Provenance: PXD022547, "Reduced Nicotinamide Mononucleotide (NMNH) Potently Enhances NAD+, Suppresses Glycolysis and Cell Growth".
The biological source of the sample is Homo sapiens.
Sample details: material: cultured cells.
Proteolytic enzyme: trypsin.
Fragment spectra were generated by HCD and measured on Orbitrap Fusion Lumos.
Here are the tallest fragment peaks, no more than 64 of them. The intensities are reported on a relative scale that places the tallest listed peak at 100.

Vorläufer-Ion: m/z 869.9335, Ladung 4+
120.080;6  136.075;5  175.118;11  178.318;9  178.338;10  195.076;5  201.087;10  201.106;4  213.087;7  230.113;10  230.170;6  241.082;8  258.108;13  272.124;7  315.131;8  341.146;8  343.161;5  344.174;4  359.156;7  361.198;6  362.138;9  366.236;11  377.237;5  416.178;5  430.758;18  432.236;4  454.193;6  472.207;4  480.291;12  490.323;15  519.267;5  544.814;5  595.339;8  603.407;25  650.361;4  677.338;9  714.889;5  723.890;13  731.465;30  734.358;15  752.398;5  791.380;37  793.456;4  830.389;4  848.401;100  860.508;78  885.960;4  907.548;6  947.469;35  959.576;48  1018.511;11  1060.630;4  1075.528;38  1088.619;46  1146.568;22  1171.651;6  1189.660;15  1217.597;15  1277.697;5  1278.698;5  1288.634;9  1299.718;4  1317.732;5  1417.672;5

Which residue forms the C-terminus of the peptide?
Arginine (R).

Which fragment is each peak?
mz,ion
120.080,immonium F
175.118,y1+
201.087,internal AE
230.113,internal TQ
230.170,cleaved tag
258.108,internal QE
272.124,internal AEA
315.131,internal QEG
341.146,internal ETQ-H2O
343.161,internal GLGD
344.174,y2-NH3+
359.156,internal ETQ
361.198,y2+
377.237,b1+
416.178,internal TQEG
432.236,y3+
490.323,b2+
519.267,y4+
603.407,b3+
677.338,y6+
731.465,b4+
734.358,y7+
791.380,y8+
830.389,y9-H2O+
848.401,y9+
860.508,b5+
947.469,y10+
959.576,b6+
1018.511,y11+
1060.630,a7+
1075.528,y12+
1088.619,b7+
1146.568,y13+
1171.651,b8-H2O+
1189.660,b8+
1217.597,y14+
1288.634,y15+
1299.718,b9-H2O+
1317.732,b9+
1417.672,y16+

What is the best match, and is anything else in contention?
(+229.16)-FLLQEVETQEGLGDAEAEAAAGAVGGGGTSAWR
How sure: confident
Close rivals: -

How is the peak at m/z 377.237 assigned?
m/z 377.237, ion b1+, the first residue (F), charge 1+.